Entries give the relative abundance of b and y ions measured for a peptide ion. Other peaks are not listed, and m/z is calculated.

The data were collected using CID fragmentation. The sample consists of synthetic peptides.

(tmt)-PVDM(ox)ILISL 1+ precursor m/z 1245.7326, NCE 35
426.291 <3> b2+
541.318 <32> b3+
688.354 <8> b4+
801.438 <19> b5+
914.522 <44> b6+
1027.606 <100> b7+
1114.638 <41> b8+

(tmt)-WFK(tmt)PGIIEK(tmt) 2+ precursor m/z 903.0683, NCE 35
376.276 <19> y1+
416.250 <10> b1+
505.318 <14> y2+
537.829 <2> b5++
563.318 <8> b2+
594.371 <4> b6++
618.402 <13> y3+
621.913 <7> y7++
650.913 <4> b7++
695.447 <20> y8++
715.434 <5> b8++
731.486 <4> y4+
788.508 <10> y5+
885.561 <100> y6+
920.576 <50> b3+
1074.650 <4> b5+
1187.734 <11> b6+
1242.819 <11> y7+
1300.818 <9> b7+
1389.887 <14> y8+
1429.861 <14> b8+

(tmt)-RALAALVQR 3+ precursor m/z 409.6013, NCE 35
175.119 <40> y1+
193.639 <18> b1++
201.627 <3> y3++
229.158 <12> b2++
258.169 <8> y4++
285.700 <10> b3++
293.687 <3> y5++
303.178 <19> y2+
321.218 <18> b4++
329.206 <2> y6++
356.737 <28> b5++
386.271 <7> b1+
402.246 <44> y3+
413.279 <38> b6++
421.266 <2> y8++
457.308 <3> b2+
462.813 <100> b7++
515.330 <40> y4+
526.843 <92> b8++
570.393 <3> b3+
586.367 <32> y5+
641.430 <4> b4+
657.404 <13> y6+
712.467 <12> b5+
770.488 <5> y7+
825.551 <14> b6+
841.525 <4> y8+
924.619 <7> b7+

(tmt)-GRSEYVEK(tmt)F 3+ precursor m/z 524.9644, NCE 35
166.086 <3> y1+
222.150 <16> b2++
265.666 <11> b3++
287.192 <3> b1+
330.187 <100> b4++
376.231 <11> y4++
411.719 <38> b5++
443.293 <5> b2+
461.253 <30> b6++
643.851 <16> y8++
652.387 <89> y3+
659.367 <5> b4+
704.403 <3> b8++
751.455 <35> y4+
822.431 <5> b5+
914.518 <35> y5+
921.499 <5> b6+
1043.561 <5> y6+
1050.542 <8> b7+
1130.593 <3> y7+

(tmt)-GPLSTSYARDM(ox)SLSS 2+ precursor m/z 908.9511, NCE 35
287.192 <12> b1+
384.244 <1> b2+
393.198 <1> y4+
497.328 <19> b3+
540.233 <3> y5+
566.751 <3> y10++
581.825 <21> b9++
584.361 <18> b4+
617.274 <3> y11++
639.338 <100> b10++
655.260 <3> y6+
685.408 <12> b5+
712.856 <13> b11++
717.332 <3> y13++
756.372 <18> b12++
765.859 <6> y14++
772.440 <25> b6+
811.361 <12> y7+
812.914 <42> b13++
856.430 <39> b14++
882.399 <9> y8+
935.504 <19> b7+
1006.541 <22> b8+
1045.462 <6> y9+
1132.494 <9> y10+
1162.642 <4> b9+
1233.542 <9> y11+
1277.669 <12> b10+
1320.574 <7> y12+
1530.710 <9> y14+

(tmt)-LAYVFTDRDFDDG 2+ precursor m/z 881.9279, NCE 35
343.254 <9> b1+
414.291 <9> b2+
420.162 <1> y7++
568.189 <3> y5+
577.355 <15> b3+
598.337 <8> b8++
655.851 <24> b9++
675.286 <3> y11++
676.423 <14> b4+
710.804 <32> y12++
724.290 <23> y6+
729.385 <4> b10++
786.898 <100> b11++
823.492 <13> b5+
839.317 <5> y7+
844.412 <99> b12++
924.539 <4> b6+
940.364 <6> y8+
1039.566 <19> b7+
1087.433 <9> y9+
1186.501 <7> y10+
1349.564 <8> y11+
1420.602 <8> y12+

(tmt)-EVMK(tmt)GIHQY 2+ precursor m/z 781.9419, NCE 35
310.140 <2> y2+
359.213 <10> b1+
447.199 <13> y3+
458.281 <8> b2+
473.793 <5> b4++
502.304 <7> b5++
558.846 <23> b6++
560.283 <2> y4+
589.322 <6> b3+
602.839 <2> y8++
617.304 <6> y5+
627.376 <100> b7++
691.405 <66> b8++
946.580 <11> b4+
974.562 <8> y6+
1003.601 <10> b5+
1105.603 <9> y7+
1116.685 <27> b6+
1204.671 <8> y8+
1253.744 <6> b7+

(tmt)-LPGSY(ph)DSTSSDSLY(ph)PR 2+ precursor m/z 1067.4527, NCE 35
343.254 <49> b1+
440.307 <3> b2+
497.328 <3> b3+
515.201 <15> y3+
584.361 <2> b4+
628.285 <9> y4+
715.317 <100> y5+
775.776 <3> y12++
819.292 <2> y13++
827.390 <4> b5+
830.344 <9> y6+
847.803 <6> y14++
896.329 <17> y15++
917.376 <15> y7+
942.417 <59> b6+
1004.408 <24> y8+
1029.449 <18> b7+
1105.456 <7> y9+
1130.497 <3> b8+
1192.488 <51> y10+
1217.529 <5> b9+
1304.561 <3> b10+
1307.515 <5> y11+
1419.588 <66> b11+
1506.620 <3> b12+
1550.545 <3> y12+
1619.704 <7> b13+
1637.577 <4> y13+
1694.598 <15> y14+
1791.651 <72> y15+
1862.734 <15> b14+
1959.786 <3> b15+

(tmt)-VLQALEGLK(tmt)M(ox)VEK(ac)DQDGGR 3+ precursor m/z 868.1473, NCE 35
289.162 <44> y3+
329.239 <15> b1+
404.189 <1> y4+
442.323 <9> b2+
473.715 <1> y8++
532.247 <53> y5+
570.381 <16> b3+
641.418 <16> b4+
647.274 <7> y6+
705.958 <36> b9++
754.502 <18> b5+
775.396 <8> y11++
779.476 <13> b10++
817.380 <24> y7+
829.010 <52> b11++
831.938 <5> y12++
860.448 <5> y13++
883.545 <31> b6+
893.531 <24> b12++
924.970 <6> y14++
940.567 <7> b7+
946.422 <26> y8+
978.584 <9> b13++
981.512 <8> y15++
1017.030 <8> y16++
1036.097 <99> b14++
1045.491 <10> y9+
1053.651 <11> b8+
1081.060 <9> y17++
1100.127 <8> b15++
1137.602 <26> y18++
1157.640 <100> b16++
1186.151 <4> b17++
1192.526 <33> y10+
1214.661 <13> b18++
1410.908 <5> b9+
1557.944 <1> b10+
1657.012 <1> b11+